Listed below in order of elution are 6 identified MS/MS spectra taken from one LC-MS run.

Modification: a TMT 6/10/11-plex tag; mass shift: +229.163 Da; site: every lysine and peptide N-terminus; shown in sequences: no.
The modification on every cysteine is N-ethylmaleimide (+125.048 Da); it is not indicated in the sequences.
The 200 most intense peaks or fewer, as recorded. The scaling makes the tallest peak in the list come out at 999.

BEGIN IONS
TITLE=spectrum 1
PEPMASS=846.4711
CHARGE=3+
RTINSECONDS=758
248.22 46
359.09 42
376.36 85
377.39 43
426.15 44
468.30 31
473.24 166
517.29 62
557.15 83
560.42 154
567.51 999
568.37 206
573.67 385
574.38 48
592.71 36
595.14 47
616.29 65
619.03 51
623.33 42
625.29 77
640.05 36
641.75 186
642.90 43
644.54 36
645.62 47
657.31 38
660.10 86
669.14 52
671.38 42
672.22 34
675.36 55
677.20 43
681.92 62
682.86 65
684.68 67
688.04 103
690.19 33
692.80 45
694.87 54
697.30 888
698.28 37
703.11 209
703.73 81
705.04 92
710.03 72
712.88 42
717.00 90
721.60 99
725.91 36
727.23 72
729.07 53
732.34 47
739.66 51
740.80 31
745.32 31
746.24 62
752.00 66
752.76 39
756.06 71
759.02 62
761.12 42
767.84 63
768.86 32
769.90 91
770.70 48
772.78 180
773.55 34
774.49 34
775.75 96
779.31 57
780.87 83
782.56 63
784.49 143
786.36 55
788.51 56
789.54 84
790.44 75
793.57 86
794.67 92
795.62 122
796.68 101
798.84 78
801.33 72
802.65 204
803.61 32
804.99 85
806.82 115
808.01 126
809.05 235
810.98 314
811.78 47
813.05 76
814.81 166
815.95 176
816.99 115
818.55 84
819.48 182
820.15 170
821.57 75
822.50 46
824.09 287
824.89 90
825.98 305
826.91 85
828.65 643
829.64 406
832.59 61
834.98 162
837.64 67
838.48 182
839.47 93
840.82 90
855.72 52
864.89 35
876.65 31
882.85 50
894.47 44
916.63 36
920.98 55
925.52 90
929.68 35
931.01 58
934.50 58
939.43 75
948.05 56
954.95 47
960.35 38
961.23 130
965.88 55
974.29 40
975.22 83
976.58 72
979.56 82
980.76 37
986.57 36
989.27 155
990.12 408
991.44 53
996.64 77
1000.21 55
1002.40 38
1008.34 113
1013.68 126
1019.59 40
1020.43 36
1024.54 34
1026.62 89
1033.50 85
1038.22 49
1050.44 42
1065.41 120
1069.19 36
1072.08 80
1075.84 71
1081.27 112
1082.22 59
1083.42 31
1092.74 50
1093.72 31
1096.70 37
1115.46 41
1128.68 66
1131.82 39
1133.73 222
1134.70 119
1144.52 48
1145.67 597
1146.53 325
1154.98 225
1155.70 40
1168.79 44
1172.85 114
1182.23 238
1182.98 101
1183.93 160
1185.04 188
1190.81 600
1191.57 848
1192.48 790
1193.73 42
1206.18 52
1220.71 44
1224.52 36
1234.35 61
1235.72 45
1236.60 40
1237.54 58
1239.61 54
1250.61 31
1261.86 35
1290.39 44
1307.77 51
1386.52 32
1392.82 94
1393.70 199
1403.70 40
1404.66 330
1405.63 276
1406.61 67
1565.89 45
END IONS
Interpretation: EQEKGDGSDSKESPK, probability 0.95
Modified residues: only the fixed ones; Elemental formula: C96[13C]16H185N23[15N]4O38; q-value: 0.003
Peak annotations: 376.36 = y1, 473.24 = y2, 560.42 = y3, 567.51 = y6^2, 573.67 = b6^2, 616.29 = b3, 697.30 = y9^2, 703.11 = b9^2, 840.82 = precursor-H2O^3, 1013.68 = b5-NH3, 1033.50 = b13^2, 1133.73 = y6, 1134.70 = y6 iso1, 1145.67 = b6, 1146.53 = b6 iso1, 1392.82 = y9, 1404.66 = b9, 1405.63 = b9 iso1

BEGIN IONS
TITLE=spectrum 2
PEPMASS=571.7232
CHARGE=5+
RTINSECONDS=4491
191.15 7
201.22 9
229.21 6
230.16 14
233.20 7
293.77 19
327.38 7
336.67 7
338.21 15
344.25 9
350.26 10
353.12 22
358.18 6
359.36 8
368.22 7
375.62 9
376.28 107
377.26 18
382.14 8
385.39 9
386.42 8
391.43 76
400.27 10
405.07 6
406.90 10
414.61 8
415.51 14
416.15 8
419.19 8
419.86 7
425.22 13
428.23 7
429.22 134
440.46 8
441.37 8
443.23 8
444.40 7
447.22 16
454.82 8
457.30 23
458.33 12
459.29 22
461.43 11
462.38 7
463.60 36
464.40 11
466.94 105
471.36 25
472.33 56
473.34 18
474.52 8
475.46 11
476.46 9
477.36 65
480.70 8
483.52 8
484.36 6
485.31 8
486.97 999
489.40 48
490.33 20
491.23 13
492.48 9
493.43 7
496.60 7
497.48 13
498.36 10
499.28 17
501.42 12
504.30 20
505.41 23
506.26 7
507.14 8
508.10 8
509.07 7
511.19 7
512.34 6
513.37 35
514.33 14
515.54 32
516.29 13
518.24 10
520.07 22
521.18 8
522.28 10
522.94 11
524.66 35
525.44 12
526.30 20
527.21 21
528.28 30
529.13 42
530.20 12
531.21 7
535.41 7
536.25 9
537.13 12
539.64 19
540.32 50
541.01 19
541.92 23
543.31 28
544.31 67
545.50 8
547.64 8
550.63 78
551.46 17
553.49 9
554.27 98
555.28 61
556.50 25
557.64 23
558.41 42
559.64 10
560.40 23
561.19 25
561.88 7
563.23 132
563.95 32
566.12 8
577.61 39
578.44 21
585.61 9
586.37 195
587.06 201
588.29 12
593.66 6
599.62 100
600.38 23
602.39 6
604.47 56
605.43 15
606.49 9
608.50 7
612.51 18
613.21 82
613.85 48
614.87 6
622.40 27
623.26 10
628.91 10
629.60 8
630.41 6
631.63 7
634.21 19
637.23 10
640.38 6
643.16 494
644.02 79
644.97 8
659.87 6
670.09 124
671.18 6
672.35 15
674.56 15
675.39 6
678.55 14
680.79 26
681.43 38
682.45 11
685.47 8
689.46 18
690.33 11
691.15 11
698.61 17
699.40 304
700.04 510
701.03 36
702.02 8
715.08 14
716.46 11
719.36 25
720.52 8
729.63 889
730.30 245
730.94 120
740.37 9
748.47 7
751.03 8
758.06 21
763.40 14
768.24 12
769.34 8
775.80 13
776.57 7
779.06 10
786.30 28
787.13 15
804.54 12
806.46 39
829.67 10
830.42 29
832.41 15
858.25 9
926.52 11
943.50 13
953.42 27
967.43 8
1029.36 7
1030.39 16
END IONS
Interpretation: NLELKDLLPYGFAIHHAGMTR, probability 0.85
Modified residues: only the fixed ones; Elemental formula: C125[13C]8H210N32[15N]2O33S; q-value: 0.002
Peak annotations: 429.22 = a2, 457.30 = b2, 486.97 = y13^3, 558.41 = a3, 586.37 = b3, 599.62 = y11^2, 643.16 = b7^2, 680.79 = y12^2, 699.40 = b4, 729.63 = y13^2

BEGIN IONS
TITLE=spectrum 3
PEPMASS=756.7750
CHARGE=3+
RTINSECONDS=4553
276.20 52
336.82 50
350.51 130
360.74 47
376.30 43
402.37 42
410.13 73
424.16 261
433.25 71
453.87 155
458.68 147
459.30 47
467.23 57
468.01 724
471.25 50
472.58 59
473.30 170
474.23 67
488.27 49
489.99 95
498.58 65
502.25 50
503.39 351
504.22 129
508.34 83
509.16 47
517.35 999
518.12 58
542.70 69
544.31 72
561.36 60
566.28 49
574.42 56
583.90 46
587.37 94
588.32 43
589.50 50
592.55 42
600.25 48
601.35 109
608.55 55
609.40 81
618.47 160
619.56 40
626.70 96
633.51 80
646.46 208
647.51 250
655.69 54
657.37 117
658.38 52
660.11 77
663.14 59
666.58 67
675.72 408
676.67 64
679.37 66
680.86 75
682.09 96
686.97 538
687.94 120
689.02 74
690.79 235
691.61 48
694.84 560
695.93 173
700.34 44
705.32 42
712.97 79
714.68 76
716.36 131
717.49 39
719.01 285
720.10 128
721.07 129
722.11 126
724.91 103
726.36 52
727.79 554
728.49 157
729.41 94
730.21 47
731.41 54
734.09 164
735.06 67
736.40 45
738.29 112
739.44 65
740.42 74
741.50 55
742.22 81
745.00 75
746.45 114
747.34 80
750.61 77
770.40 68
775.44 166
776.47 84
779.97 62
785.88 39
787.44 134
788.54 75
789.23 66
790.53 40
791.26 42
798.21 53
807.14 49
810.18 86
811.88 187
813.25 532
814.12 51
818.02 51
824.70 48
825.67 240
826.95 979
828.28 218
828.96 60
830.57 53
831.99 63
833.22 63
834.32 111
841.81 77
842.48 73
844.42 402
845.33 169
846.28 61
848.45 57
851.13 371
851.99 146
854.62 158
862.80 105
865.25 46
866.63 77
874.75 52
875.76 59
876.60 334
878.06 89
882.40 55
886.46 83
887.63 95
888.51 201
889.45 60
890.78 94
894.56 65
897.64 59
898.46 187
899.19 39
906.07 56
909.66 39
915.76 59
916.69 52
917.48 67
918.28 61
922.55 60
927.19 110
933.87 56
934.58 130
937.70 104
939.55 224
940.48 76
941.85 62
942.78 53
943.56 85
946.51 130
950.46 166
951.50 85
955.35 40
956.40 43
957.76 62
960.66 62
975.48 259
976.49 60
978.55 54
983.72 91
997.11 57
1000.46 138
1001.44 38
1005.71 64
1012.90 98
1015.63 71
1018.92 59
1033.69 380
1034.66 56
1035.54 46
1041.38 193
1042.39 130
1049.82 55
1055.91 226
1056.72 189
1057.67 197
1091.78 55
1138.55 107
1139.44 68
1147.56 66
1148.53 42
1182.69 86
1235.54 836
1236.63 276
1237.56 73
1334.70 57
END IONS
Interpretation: KIFSVPYSLEELQTR, probability 0.99
Modified residues: only the fixed ones; Elemental formula: C99[13C]8H172N22[15N]2O29; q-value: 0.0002
Peak annotations: 276.20 = y2, 468.01 = b4^2, 517.35 = y4, 587.37 = b1, 588.32 = b1 iso1, 618.47 = y10^2, 646.46 = y5, 647.51 = b7^2, 682.09 = b8-H2O^2, 775.44 = y6, 776.47 = y6 iso1, 876.60 = b11^2, 888.51 = y7, 889.45 = y7 iso1, 934.58 = b4, 975.48 = y8, 976.49 = y8 iso1, 1033.69 = b5, 1034.66 = b5 iso1, 1138.55 = y9, 1139.44 = y9 iso1, 1235.54 = y10, 1236.63 = y10 iso1, 1334.70 = y11

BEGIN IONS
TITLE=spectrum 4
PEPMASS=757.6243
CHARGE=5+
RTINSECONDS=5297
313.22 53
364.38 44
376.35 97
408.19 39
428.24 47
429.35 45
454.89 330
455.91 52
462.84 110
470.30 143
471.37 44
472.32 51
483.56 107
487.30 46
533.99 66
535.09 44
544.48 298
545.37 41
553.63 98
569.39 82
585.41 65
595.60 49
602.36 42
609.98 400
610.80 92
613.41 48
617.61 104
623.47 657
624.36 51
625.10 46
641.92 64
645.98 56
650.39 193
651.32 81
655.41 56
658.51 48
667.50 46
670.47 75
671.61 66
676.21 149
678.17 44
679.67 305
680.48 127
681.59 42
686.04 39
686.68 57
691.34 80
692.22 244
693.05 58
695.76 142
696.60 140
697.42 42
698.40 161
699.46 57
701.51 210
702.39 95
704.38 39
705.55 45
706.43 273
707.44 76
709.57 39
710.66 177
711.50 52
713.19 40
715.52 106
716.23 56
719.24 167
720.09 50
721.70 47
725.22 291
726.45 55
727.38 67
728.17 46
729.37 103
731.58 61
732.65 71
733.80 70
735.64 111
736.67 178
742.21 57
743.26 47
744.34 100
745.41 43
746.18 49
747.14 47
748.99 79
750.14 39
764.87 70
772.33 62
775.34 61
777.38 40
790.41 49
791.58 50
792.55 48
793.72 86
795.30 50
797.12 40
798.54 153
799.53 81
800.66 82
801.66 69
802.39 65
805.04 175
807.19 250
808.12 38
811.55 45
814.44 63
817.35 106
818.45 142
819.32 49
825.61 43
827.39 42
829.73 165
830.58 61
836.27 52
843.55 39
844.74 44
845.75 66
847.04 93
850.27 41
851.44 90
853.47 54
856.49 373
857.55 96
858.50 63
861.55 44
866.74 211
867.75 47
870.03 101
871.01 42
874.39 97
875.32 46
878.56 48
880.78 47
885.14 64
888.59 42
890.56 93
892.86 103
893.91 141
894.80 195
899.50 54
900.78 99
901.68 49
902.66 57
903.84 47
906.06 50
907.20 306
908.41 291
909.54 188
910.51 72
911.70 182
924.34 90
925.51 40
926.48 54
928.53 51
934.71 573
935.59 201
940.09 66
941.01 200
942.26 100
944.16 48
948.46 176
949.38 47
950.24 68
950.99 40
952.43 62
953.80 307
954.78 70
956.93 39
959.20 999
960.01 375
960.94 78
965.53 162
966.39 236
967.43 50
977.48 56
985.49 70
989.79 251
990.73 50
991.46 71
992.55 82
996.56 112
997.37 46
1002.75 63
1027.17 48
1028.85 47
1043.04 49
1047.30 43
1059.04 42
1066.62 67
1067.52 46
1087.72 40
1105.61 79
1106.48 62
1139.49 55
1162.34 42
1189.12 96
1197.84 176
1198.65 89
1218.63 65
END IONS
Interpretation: GVNIGGAGSYIYEKPQTEAPQVTGPIEVPVVR, probability 0.99
Modified residues: only the fixed ones; Elemental formula: C165[13C]8H277N41[15N]2O51; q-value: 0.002
Peak annotations: 454.89 = y8^2, 470.30 = y4, 471.37 = y4 iso1, 569.39 = y5, 609.98 = b11^2, 613.41 = b4, 670.47 = b5, 698.40 = y6, 699.46 = y6 iso1, 727.38 = b6, 798.54 = b7, 799.53 = b7 iso1, 811.55 = y7, 856.49 = y21^3, 890.56 = y8-H2O, 934.71 = b14^2, 948.46 = y23^3 or y9-NH3, 959.20 = y18^2, 965.53 = y9, 1066.62 = y10, 1067.52 = y10 iso1, 1105.61 = b10, 1106.48 = b10 iso1, 1197.84 = b19^2, 1218.63 = b11

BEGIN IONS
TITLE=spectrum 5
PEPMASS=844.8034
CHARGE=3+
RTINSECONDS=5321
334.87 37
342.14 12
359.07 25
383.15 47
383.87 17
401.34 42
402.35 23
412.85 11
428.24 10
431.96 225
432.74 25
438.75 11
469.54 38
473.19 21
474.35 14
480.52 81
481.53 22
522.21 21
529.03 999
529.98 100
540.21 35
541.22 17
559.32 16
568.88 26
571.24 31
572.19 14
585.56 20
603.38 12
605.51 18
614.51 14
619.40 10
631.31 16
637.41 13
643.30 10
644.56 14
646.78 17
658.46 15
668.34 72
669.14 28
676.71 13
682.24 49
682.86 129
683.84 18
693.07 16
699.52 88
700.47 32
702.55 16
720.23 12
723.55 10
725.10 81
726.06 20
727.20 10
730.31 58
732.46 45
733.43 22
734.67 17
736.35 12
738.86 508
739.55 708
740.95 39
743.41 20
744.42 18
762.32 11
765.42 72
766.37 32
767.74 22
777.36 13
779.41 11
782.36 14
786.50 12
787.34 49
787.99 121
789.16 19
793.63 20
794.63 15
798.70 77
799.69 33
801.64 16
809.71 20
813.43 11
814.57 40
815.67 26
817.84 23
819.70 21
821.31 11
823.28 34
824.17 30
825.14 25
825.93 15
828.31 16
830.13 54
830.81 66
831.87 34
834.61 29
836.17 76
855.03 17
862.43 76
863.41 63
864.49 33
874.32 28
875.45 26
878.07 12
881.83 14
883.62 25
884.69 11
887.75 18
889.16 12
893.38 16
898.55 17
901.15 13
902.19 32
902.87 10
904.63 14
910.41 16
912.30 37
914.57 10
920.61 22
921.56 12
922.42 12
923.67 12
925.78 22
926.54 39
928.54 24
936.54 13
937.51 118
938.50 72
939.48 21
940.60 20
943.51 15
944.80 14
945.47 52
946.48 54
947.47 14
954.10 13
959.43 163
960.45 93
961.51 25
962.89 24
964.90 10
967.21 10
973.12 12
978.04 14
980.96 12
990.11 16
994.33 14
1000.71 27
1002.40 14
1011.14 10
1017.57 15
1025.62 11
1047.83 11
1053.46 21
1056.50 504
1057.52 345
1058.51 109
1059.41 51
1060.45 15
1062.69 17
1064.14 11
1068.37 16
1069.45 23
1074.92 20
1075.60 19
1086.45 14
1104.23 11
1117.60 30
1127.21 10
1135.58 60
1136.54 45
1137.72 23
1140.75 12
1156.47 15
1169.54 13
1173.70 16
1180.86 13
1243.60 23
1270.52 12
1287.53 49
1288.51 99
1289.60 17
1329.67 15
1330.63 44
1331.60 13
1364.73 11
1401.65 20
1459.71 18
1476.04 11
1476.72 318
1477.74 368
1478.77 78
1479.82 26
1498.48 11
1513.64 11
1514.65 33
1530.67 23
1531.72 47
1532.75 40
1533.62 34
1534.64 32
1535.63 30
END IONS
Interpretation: VHNPFLPTPMLPPPPPPPMAR, probability 0.99
Modified residues: only the fixed ones; Elemental formula: C117[13C]4H187N28[15N]O26S2; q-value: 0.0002
Peak annotations: 431.96 = y8^2, 480.52 = y9^2, 529.03 = y10^2, 571.24 = y5, 572.19 = y5 iso1, 668.34 = y6, 669.14 = y6 iso1, 682.86 = b10^2, 699.52 = y13^2, 738.86 = b11^2, 765.42 = y7, 766.37 = y7 iso1, 862.43 = y8, 928.54 = y17^2, 937.51 = b6, 938.50 = b6 iso1, 959.43 = y9, 960.45 = y9 iso1, 1056.50 = y10, 1057.52 = y10 iso1, 1117.60 = b8-H2O, 1135.58 = b8, 1136.54 = b8 iso1, 1476.72 = b11

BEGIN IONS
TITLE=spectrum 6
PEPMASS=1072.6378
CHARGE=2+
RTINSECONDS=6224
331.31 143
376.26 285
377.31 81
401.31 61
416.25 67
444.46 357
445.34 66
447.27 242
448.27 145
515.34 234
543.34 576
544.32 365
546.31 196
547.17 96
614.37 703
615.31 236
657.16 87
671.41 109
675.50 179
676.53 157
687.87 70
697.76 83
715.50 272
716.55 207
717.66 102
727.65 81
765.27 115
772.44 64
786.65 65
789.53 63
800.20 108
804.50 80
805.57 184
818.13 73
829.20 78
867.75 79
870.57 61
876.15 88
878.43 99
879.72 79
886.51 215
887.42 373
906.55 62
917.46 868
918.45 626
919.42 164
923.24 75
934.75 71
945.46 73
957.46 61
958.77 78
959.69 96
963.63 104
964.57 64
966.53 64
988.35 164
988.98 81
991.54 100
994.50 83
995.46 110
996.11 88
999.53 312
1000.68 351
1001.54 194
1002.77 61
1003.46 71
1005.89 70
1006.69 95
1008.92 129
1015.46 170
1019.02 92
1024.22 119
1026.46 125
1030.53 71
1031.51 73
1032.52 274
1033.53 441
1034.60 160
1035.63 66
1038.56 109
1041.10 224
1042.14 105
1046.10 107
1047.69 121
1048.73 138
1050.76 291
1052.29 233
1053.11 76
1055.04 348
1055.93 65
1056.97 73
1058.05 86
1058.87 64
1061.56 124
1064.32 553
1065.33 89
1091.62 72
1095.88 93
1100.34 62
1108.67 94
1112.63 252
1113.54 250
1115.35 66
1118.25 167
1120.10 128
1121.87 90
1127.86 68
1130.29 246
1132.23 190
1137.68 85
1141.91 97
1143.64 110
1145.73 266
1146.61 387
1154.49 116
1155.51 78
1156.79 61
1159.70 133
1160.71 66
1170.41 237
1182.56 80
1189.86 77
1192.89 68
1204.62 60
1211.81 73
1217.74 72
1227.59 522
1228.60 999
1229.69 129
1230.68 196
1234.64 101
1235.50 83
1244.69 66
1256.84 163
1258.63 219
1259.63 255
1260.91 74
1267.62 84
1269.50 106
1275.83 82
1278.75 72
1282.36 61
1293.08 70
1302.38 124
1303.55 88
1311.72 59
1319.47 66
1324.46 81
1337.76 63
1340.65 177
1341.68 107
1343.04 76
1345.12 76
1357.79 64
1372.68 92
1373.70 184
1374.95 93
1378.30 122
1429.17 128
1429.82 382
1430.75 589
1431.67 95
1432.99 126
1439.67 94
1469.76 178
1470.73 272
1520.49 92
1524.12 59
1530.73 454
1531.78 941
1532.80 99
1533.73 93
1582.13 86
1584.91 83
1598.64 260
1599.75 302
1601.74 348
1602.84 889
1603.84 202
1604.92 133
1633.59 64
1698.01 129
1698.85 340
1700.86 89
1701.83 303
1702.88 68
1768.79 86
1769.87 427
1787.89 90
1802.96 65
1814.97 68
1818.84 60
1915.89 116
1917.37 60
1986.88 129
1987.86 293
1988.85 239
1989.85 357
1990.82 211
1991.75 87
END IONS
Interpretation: TLVATGNLLDLEEVAK, probability 0.99
Modified residues: only the fixed ones; Elemental formula: C90[13C]8H168N20[15N]2O30; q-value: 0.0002
Peak annotations: 331.31 = b1, 376.26 = y1, 377.31 = y1 iso1, 416.25 = a2, 444.46 = b2, 445.34 = b2 iso1, 447.27 = y2, 515.34 = a3, 543.34 = b3, 546.31 = y3, 547.17 = y3 iso1, 614.37 = b4, 615.31 = b4 iso1, 675.50 = y4, 715.50 = b5 or y11^2, 772.44 = b6, 804.50 = y5, 886.51 = b7, 917.46 = y6, 918.45 = y6 iso1, 999.53 = b8, 1015.46 = y7-NH3, 1032.52 = y7, 1112.63 = b9, 1145.73 = y8, 1227.59 = b10, 1258.63 = y9, 1340.65 = b11, 1341.68 = b11 iso1, 1372.68 = y10, 1429.82 = y11, 1469.76 = b12, 1530.73 = y12, 1598.64 = b13, 1599.75 = b13 iso1, 1601.74 = y13, 1698.01 = b14, 1700.86 = y14, 1768.79 = b15

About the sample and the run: Sampled organism(s): Mus musculus. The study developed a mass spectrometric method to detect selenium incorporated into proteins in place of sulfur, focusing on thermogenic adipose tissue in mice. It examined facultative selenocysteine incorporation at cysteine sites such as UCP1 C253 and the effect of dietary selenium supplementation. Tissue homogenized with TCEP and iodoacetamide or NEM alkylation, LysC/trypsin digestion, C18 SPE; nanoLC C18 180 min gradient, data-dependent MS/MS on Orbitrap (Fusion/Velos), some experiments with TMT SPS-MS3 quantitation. Enzymatic digestion was performed using trypsin. MS/MS on LTQ Orbitrap Velos, fragmentation by CID. Expect fragment mass errors of up to 0.5 m/z.